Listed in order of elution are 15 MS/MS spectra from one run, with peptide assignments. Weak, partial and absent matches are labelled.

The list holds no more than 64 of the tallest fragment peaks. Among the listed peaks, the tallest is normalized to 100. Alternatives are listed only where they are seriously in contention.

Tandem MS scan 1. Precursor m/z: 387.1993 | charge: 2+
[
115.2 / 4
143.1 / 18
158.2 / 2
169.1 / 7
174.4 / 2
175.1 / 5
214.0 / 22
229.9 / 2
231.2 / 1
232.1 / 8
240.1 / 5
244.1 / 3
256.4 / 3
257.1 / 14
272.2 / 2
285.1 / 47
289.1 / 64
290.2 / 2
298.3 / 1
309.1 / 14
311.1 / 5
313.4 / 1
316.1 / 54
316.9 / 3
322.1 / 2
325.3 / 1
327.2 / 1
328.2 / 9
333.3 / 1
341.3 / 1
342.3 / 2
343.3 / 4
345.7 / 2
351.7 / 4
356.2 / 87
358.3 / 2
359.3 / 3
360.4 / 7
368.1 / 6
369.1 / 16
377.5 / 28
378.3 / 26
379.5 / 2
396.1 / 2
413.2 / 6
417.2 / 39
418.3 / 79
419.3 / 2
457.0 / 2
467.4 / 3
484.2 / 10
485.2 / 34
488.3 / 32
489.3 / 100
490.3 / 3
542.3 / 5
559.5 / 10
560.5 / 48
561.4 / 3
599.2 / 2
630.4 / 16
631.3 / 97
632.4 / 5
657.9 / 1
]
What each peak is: 175.1: y1, 232.1: y2, 289.1: y3, 418.3: y4, 489.3: y5, 560.5: y6, 631.3: y7, 316.1: y7^2+, 351.7: y8^2+, 143.1: b2, 214.0: b3, 285.1: b4, 356.2: b5, 485.2: b6, 115.2: a2, 257.1: a4, 328.2: a5, 419.3: y4 isotope, 490.3: y5 isotope, 561.4: y6 isotope, 632.4: y7 isotope
ID: AAAAAEGGR
Confidence: 99%
Other contenders: nothing close
Modifications: none; Theoretical neutral mass: 772.3828 Da; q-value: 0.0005; Source protein: Major ampullate spidroin 3B variant 1 (MaSp3B1, A0A8X6QY90); Protein's organism: Nephila pilipes; Order taken from the database: none

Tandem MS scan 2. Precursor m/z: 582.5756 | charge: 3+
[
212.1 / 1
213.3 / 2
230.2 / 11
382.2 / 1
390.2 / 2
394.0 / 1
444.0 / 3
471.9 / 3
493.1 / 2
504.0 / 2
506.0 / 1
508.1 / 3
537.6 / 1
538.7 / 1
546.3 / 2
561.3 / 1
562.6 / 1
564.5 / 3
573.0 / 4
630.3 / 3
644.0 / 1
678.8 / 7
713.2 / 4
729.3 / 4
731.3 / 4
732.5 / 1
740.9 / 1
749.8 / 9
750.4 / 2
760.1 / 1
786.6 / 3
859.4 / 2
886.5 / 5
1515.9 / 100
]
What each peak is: 230.2: y2, 390.2: y3, 731.3: y6, 859.4: y7, 1515.9: y13, 508.1: b9^2+, 678.8: b12^2+, 713.2: y6-18, 732.5: y6 isotope
ID: DDKN(deam)GPC(cam)VKPDEC(cam)PN
Confidence: 70%
Other contenders: nothing close

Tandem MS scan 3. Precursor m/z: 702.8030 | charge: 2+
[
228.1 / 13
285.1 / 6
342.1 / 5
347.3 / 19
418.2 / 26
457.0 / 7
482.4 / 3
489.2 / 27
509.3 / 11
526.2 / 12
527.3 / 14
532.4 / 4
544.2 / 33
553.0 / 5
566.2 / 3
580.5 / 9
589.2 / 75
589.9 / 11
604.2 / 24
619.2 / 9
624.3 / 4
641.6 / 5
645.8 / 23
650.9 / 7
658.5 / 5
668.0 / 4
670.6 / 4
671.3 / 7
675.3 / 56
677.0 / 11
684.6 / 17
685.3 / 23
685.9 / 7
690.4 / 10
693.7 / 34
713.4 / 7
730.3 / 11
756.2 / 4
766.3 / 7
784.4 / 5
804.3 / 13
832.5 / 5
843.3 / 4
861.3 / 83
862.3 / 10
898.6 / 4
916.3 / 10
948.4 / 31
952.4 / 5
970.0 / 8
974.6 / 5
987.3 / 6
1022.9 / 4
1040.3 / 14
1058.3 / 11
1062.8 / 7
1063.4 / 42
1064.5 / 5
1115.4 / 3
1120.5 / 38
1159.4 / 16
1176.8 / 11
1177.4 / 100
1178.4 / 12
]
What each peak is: 347.3: y3, 418.2: y4, 489.2: y5, 604.2: y6, 675.3: y7, 804.3: y8, 861.3: y9, 948.4: y10, 1063.4: y11, 532.4: y11^2+, 1120.5: y12, 1177.4: y13, 589.2: y13^2+, 645.8: y14^2+, 228.1: b2, 285.1: b3, 342.1: b4, 457.0: b5, 544.2: b6, 730.3: b8, 916.3: b10, 987.3: b11, 1058.3: b12, 1115.4: b13, 843.3: y9-18, 1159.4: y13-18, 526.2: b6-18, 527.3: b6-17, 784.4: b9-17, 693.7: parent-18^2+, 862.3: y9 isotope, 1064.5: y11 isotope, 1178.4: y13 isotope
ID: NLGGN(deam)SGEADAAGDR
Confidence: 99%
Other contenders: nothing close
Modifications: deamidation on N5; Theoretical neutral mass: 1403.5913 Da; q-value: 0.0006; Source protein: Major ampullate spidroin 1D variant 1 (MaSp1D1, A0A8X6QZ34); Protein's organism: Nephila pilipes; Order taken from the database: D14-R15

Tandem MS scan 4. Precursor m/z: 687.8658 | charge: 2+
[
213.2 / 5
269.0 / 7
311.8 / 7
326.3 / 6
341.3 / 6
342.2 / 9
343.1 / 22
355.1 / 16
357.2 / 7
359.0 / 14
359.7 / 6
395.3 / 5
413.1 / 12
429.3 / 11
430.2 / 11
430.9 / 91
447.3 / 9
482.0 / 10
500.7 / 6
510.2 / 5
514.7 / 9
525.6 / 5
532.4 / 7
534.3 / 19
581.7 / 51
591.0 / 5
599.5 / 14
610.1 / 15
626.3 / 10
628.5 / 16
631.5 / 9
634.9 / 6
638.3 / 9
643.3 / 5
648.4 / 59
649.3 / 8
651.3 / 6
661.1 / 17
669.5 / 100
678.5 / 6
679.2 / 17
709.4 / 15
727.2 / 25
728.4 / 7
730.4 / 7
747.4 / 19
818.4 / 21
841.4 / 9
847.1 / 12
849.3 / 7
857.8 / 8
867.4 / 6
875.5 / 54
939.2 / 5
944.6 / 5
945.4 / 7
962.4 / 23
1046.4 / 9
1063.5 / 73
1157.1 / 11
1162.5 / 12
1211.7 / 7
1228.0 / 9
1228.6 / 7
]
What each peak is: 447.3: y4, 534.3: y5, 648.4: y6, 747.4: y7, 818.4: y8, 875.5: y9, 962.4: y10, 482.0: y10^2+, 1063.5: y11, 532.4: y11^2+, 1162.5: y12, 581.7: y12^2+, 638.3: y13^2+, 213.2: b2, 413.1: b4, 628.5: b7, 727.2: b8, 841.4: b9, 1228.6: b13, 430.2: y4-17, 730.4: y7-17, 944.6: y10-18, 945.4: y10-17, 395.3: b4-18, 709.4: b8-18, 1211.7: b13-17, 429.3: y4-18 or y9-18^2+, 679.2: parent-18^2+, 649.3: y6 isotope, 728.4: b8 isotope
ID: VLVTSGAVNSNN(deam)AK
Confidence: 50%
Other contenders: VLVTSGAVNSN(deam)NAK (45%)
Source protein: Aciniform spidroin 1A variant 1 (AcSp1A1, A0A8X6QUC5); Protein's organism: Nephila pilipes

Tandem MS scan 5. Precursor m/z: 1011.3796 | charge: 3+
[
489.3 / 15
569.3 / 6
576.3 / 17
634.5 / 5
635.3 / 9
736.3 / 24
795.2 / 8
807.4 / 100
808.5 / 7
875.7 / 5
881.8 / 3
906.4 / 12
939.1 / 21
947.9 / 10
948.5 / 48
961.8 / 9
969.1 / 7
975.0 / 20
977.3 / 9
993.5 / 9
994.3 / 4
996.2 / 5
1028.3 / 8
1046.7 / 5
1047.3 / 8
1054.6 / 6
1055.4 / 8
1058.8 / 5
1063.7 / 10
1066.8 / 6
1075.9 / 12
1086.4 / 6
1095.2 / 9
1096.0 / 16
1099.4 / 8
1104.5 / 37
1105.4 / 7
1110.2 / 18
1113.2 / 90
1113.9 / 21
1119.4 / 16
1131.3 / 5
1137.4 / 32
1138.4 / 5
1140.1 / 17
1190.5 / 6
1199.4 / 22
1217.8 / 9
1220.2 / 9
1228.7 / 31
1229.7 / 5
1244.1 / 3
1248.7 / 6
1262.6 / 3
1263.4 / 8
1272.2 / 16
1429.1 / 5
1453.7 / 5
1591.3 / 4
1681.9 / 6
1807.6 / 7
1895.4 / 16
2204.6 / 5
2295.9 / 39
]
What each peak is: 489.3: y4, 576.3: y5, 736.3: y6, 807.4: y7, 906.4: y8, 977.3: y9, 1137.4: y10, 569.3: y10^2+, 875.7: y17^2+, 1807.6: y18, 961.8: y19^2+, 1047.3: y21^2+, 1075.9: y22^2+, 1199.4: y24^2+, 635.3: b5, 795.2: b6, 996.2: b9, 1110.2: b10, 1453.7: b15, 1895.4: b19, 948.5: b19^2+, 1028.3: b20^2+, 1063.7: b21^2+, 1113.2: b22^2+, 1228.7: b24^2+, 1190.5: y24-18^2+, 1104.5: b22-18^2+, 1140.1: b23-18^2+, 1220.2: b24-18^2+, 1263.4: b25-18^2+, 939.1: b8 or b19-18^2+, 1119.4: y23^2+ or y10-18, 808.5: y7 isotope, 1138.4: y10 isotope
ID: QC(cam)SC(cam)VC(cam)SGGNN(deam)GGGGNN(deam)NVC(cam)AVAC(cam)SPGC(cam)R
Confidence: 30%
Other contenders: QC(cam)SC(cam)VC(cam)SGGNN(deam)GGGGNNN(deam)VC(cam)AVAC(cam)SPGC(cam)R (30%); QC(cam)SC(cam)VC(cam)SGGNN(deam)GGGGN(deam)NNVC(cam)AVAC(cam)SPGC(cam)R (25%)
Source protein: Spider silk-constituting element SpiCE-NMa2A1 (SpiCE-NMa2A1, A0A8X6UPN3); Protein's organism: Nephila pilipes

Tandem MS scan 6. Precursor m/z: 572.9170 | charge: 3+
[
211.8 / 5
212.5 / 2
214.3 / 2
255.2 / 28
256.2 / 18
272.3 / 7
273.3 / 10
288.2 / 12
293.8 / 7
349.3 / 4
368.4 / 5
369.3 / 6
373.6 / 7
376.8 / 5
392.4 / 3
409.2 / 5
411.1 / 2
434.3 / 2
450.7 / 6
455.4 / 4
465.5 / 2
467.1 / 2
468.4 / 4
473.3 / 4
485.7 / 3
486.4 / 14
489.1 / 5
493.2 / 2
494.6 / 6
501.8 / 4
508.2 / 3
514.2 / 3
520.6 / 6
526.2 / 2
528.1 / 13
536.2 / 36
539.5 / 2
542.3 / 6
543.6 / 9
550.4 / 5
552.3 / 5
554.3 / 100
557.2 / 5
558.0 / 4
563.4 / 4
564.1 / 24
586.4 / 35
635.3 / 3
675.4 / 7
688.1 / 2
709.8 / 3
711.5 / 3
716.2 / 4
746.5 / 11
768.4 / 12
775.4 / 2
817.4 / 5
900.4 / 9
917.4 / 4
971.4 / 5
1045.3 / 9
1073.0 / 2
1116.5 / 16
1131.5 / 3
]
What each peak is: 392.4: y3, 586.4: y5, 746.5: y6, 817.4: y7, 688.1: y12^2+, 900.4: b11, 971.4: b12, 486.4: b12^2+, 1131.5: b13
ID: GGGGGGNVC(cam)AIAC(cam)PPGC(cam)R
Confidence: 90%
Other contenders: nothing close
Modifications: carbamidomethylation on C9, carbamidomethylation on C13 and carbamidomethylation on C17; Theoretical neutral mass: 1715.7290 Da; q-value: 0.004; Order taken from the database: N7-I11, G16-R18

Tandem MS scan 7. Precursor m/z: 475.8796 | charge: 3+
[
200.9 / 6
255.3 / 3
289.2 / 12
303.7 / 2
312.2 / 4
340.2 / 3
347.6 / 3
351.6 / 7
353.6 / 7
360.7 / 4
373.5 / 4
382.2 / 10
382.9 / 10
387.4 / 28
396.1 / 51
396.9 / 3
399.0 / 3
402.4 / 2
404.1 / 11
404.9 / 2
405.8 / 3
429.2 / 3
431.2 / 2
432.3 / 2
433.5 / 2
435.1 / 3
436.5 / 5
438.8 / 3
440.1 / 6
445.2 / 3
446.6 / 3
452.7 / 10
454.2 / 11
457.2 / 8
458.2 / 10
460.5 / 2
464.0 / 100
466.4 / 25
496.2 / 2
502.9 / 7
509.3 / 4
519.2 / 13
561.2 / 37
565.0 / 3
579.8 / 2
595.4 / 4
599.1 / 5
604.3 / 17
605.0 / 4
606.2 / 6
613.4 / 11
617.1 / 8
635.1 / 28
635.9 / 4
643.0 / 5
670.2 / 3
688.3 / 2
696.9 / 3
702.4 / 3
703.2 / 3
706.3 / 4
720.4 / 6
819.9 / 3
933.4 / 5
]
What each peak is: 404.1: y4, 519.2: y5, 606.2: y6, 360.7: y7^2+, 396.1: y8^2+, 452.7: y9^2+, 496.2: y10^2+, 613.4: y12^2+, 200.9: b2, 435.1: b4, 635.1: b6, 706.3: b7, 454.2: b9^2+, 604.3: y12-18^2+, 561.2: y11-17^2+ or y11-18^2+
ID: AESFSIANSDGN(deam)GR
Confidence: 90%
Other contenders: nothing close
Modifications: deamidation on N12; Theoretical neutral mass: 1424.6168 Da; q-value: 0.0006; Source protein: Uncharacterized protein (NPIL_72661, A0A8X6MMH5); Protein's organism: Nephila pilipes; Order taken from the database: A1-E2, S3-F4, G11-R14

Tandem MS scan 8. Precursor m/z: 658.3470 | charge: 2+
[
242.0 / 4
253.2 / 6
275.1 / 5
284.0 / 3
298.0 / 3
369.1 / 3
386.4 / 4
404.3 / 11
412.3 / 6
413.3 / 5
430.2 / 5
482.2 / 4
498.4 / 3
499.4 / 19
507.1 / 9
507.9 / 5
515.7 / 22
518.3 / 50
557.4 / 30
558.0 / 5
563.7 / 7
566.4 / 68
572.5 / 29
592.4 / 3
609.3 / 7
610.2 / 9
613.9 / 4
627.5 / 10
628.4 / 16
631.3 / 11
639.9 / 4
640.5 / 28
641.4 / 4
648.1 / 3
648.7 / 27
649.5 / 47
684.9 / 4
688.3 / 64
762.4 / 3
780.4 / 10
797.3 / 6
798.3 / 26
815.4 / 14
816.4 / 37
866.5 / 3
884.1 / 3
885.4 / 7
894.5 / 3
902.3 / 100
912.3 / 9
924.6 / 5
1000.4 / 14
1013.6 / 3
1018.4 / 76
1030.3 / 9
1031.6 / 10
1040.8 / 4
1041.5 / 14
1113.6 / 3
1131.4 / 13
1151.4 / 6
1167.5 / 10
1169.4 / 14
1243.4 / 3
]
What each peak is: 275.1: y2, 404.3: y3, 518.3: y4, 631.3: y5, 798.3: b6, 912.3: b7, 1041.5: b8, 1169.4: b9, 1113.6: y8-17, 780.4: b6-18, 894.5: b7-18, 1151.4: b9-18, 649.5: parent-18^2+
ID: QGRWR(cit)INEQK
Confidence: 85%
Other contenders: QGR(cit)WRINEQK (10%)
Modifications: citrullination on R5; Theoretical neutral mass: 1314.6793 Da; Source protein: Uncharacterized protein (NPIL_581141, A0A8X6TCB0); Protein's organism: Nephila pilipes; Order taken from the database: Q1-R5

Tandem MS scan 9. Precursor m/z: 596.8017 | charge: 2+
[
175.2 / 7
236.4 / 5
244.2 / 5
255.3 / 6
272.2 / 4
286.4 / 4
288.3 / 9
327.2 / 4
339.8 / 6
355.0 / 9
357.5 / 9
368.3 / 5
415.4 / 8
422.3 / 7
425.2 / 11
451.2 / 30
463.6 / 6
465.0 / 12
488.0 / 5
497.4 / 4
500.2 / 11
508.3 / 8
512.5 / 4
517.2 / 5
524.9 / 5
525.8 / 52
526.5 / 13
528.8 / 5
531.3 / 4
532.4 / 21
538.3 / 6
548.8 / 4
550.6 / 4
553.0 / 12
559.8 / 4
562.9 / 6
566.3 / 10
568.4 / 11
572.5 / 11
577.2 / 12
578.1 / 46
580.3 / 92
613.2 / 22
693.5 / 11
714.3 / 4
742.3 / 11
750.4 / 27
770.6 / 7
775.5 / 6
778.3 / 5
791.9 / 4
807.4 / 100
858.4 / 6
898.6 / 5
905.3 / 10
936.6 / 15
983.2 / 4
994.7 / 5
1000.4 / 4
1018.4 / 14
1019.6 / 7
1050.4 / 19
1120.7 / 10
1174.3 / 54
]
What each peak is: 175.2: y1, 288.3: y2, 451.2: y3, 580.3: y4, 693.5: y5, 750.4: y6, 807.4: y7, 936.6: y8, 497.4: y9^2+, 1050.4: y10, 525.8: y10^2+, 500.2: b7, 613.2: b8, 742.3: b9, 905.3: b10, 1018.4: b11, 368.3: b5-18, 425.2: b6-18, 1000.4: b11-18, 714.3: a9
ID: AAGGEGGIEYIR
Confidence: 99%
Other contenders: nothing close
Modifications: none; Theoretical neutral mass: 1191.5884 Da; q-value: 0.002; Source protein: Major ampullate spidroin 3C variant 1 (MaSp3C1, A0A8X6USJ2); Protein's organism: Nephila pilipes; Order taken from the database: none

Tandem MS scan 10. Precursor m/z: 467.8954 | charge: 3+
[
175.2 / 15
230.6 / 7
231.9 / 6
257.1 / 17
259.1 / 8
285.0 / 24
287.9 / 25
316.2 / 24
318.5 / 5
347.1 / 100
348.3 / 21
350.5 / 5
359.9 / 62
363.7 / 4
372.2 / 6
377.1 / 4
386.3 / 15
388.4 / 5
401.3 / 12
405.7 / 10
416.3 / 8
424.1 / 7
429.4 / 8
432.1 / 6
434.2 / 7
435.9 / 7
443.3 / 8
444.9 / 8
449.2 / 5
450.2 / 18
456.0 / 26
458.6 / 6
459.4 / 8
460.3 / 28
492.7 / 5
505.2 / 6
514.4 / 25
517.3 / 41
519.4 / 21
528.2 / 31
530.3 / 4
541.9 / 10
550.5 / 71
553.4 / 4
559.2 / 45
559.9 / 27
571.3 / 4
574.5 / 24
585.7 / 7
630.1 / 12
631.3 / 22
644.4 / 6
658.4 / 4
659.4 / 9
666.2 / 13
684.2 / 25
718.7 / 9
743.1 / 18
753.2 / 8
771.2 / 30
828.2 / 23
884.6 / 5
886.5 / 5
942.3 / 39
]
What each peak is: 175.2: y1, 347.1: y3, 460.3: y4, 230.6: y4^2+, 517.3: y5, 259.1: y5^2+, 574.5: y6, 287.9: y6^2+, 631.3: y7, 316.2: y7^2+, 359.9: y8^2+, 416.3: y9^2+, 444.9: y10^2+, 559.2: y13^2+, 644.4: y15^2+, 285.0: b4, 514.4: b7, 571.3: b8, 684.2: b9, 771.2: b10, 386.3: b10^2+, 828.2: b11, 942.3: b13, 528.2: b14^2+, 405.7: b11-18^2+, 434.2: b12-18^2+, 519.4: b14-18^2+, 257.1: a4
ID: GGGLN(deam)GGGLSGGGLN(deam)GR
Confidence: 90%
Other contenders: nothing close
Modifications: deamidation on N5 and deamidation on N15; Theoretical neutral mass: 1400.6644 Da; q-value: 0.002; Source protein: Uncharacterized protein (NPIL_72661, A0A8X6MMH5); Protein's organism: Nephila pilipes; Order taken from the database: G3-L4, N5-G7, N15-G16

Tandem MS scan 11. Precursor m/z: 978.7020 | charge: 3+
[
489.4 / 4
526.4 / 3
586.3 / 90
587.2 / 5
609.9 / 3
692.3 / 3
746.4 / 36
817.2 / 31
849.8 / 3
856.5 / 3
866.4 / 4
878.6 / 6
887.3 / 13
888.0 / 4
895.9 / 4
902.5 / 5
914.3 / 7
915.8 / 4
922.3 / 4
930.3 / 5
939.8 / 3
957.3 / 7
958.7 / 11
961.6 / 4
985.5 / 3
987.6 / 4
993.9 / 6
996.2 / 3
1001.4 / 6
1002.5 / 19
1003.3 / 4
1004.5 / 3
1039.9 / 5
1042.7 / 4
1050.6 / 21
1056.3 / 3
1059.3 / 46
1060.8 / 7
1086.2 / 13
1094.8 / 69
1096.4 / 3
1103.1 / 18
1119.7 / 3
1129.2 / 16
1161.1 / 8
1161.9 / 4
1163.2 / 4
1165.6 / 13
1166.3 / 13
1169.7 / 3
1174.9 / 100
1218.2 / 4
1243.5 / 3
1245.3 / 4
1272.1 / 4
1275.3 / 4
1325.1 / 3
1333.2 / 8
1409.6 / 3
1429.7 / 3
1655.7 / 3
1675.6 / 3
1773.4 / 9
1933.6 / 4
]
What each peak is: 586.3: y5, 746.4: y6, 817.2: y7, 930.3: y8, 1001.4: y9, 1161.1: y10, 1039.9: y21^2+, 1325.1: y25^2+, 1103.1: b9, 1218.2: b10, 1275.3: b11, 1773.4: b18, 887.3: b18^2+, 1933.6: b19, 1002.5: b20^2+, 1059.3: b21^2+, 1094.8: b22^2+, 1174.9: b23^2+, 1272.1: b25^2+, 993.9: b20-18^2+, 1050.6: b21-18^2+, 958.7: b19-18^2+ or b19-17^2+, 1086.2: b9-17 or b22-18^2+, 1166.3: b23-18^2+ or b23-17^2+, 587.2: y5 isotope, 1161.9: y10 isotope
ID: NNGYC(cam)SC(cam)SC(cam)N(deam)GGGGGGNVC(cam)AIAC(cam)PPGC(cam)R
Confidence: 90%
Other contenders: NN(deam)GYC(cam)SC(cam)SC(cam)NGGGGGGNVC(cam)AIAC(cam)PPGC(cam)R (5%)
Modifications: carbamidomethylation on C5, carbamidomethylation on C7, carbamidomethylation on C9, deamidation on N10, carbamidomethylation on C19, carbamidomethylation on C23 and carbamidomethylation on C27; Theoretical neutral mass: 2933.0826 Da; Order taken from the database: N1-G3, Y4-C7, S8-C9, G12-V18, G26-R28

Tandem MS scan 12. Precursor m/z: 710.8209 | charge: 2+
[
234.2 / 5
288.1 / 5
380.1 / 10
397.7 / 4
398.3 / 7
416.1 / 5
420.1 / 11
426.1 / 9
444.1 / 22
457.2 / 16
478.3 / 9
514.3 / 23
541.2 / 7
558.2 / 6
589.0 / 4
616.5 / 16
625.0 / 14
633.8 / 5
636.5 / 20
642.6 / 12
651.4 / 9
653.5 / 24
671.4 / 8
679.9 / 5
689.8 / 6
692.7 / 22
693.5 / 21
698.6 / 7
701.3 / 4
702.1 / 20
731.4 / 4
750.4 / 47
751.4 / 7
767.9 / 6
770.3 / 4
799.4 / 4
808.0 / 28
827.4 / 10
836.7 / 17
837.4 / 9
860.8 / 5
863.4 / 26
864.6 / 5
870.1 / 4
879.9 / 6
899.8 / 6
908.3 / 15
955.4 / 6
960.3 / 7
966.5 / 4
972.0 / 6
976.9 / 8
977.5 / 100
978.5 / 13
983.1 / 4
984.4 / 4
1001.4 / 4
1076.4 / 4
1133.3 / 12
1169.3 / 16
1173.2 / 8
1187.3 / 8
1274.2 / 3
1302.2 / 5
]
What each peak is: 234.2: y2, 420.1: y3, 636.5: y5, 750.4: y6, 863.4: y7, 977.5: y8, 1076.4: y9, 625.0: y11^2+, 653.5: y12^2+, 288.1: b3, 444.1: b5, 558.2: b6, 671.4: b7, 1001.4: b10, 1187.3: b11, 960.3: y8-17, 426.1: b5-18, 541.2: b6-17, 984.4: b10-17, 416.1: a5, 702.1: parent-18^2+, 751.4: y6 isotope, 864.6: y7 isotope, 978.5: y8 isotope
ID: N(deam)GN(deam)GVNLNSEWSK
Confidence: 98%
Other contenders: nothing close
Modifications: deamidation on N1 and deamidation on N3; Theoretical neutral mass: 1419.6266 Da; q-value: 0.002; Source protein: Uncharacterized protein (NPIL_72661, A0A8X6MMH5); Protein's organism: Nephila pilipes; Order taken from the database: S9-E10, S12-K13

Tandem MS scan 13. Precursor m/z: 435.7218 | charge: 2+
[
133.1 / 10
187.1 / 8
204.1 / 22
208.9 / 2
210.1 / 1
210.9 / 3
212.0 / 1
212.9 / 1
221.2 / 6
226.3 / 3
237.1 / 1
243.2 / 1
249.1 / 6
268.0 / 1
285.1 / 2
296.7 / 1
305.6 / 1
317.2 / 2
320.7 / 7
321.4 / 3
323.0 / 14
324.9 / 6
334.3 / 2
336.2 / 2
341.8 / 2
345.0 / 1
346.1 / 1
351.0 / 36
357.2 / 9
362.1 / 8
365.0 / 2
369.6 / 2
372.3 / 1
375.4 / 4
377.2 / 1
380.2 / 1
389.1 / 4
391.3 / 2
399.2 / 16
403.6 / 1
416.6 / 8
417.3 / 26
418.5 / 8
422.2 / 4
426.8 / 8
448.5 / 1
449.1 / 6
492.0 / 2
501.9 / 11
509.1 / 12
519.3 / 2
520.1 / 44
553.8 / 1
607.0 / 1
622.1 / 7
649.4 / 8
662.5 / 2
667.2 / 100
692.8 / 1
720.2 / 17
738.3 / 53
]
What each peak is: 133.1: y1, 204.1: y2, 351.0: y3, 422.2: y4, 509.1: y5, 622.1: y6, 249.1: b2, 362.1: b3, 449.1: b4, 520.1: b5, 667.2: b6, 738.3: b7, 720.2: b7-18, 426.8: parent-18^2+
ID: TFISAFAN
Confidence: 99%
Other contenders: nothing close
Modifications: none; Theoretical neutral mass: 869.4283 Da; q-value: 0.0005; Source protein: Major ampullate spidroin 3C variant 1 (MaSp3C1, A0A8X6USJ2); Protein's organism: Nephila pilipes; Order taken from the database: T1-F2

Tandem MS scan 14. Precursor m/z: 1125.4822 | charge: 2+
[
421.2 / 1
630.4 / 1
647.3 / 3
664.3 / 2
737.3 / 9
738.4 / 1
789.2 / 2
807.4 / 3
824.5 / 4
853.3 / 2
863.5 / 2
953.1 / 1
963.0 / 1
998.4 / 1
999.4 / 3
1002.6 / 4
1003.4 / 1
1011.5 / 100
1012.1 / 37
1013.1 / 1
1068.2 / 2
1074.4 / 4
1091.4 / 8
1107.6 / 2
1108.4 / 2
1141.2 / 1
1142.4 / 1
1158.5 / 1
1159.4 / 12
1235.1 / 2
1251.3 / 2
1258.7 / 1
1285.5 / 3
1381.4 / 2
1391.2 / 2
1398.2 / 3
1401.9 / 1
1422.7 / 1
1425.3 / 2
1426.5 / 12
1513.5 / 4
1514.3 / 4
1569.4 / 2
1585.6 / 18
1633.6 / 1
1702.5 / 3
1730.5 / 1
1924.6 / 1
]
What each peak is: 737.3: y6, 999.4: y8, 1159.4: y9, 1426.5: y12, 1011.5: y17^2+, 824.5: b7, 1091.4: b10, 1513.5: b13, 1569.4: y13-17, 647.3: b6-17, 807.4: b7-17, 1074.4: b10-17, 1702.5: a15, 738.4: y6 isotope
ID: NNPPQIC(cam)PAVC(cam)FN(deam)GC(cam)VC(cam)NK
Confidence: 98%
Other contenders: nothing close
Modifications: carbamidomethylation on C7, carbamidomethylation on C11, deamidation on N13, carbamidomethylation on C15 and carbamidomethylation on C17; Theoretical neutral mass: 2248.9486 Da; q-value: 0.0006; Source protein: TIL domain-containing protein (NPIL_638311, A0A8X6NP39); Protein's organism: Nephila pilipes; Order taken from the database: P3-C7, P8-V10, F12-N13, G14-K19

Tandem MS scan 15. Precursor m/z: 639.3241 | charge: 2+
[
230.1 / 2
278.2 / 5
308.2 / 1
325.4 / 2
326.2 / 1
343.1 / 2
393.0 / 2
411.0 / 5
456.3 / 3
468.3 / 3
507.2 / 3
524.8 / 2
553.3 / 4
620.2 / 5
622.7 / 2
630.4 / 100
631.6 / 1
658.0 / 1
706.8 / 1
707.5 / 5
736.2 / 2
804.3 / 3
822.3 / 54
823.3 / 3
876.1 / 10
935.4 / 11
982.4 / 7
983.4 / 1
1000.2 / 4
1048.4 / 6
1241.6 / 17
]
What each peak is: 278.2: y2, 507.2: y4, 620.2: y5, 822.3: y7, 935.4: y8, 468.3: y8^2+, 1048.4: y9, 230.1: b2, 343.1: b3, 456.3: b4, 804.3: y7-18, 553.3: b5-18, 982.4: b9-18, 630.4: parent-18^2+, 823.3: y7 isotope
ID: QTLIN(deam)SINDMK
Confidence: 99%
Other contenders: nothing close
Modifications: deamidation on N5; Theoretical neutral mass: 1276.6333 Da; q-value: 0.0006; Source protein: Major ampullate spidroin 3B variant 1 (MaSp3B1, A0A8X6QY90); Protein's organism: Nephila pilipes; Order taken from the database: Q1-T2, N5-S6, N8-D9, M10-K11

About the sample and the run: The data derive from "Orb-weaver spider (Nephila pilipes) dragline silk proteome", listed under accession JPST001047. The sample is from Nephila pilipes. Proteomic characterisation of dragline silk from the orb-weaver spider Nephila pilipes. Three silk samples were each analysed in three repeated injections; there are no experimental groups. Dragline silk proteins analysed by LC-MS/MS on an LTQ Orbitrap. Conditions of this sample: material: dragline silk. Proteins were digested with trypsin. Recorded on LTQ Orbitrap. Fragment m/z values are accurate only to about 0.5.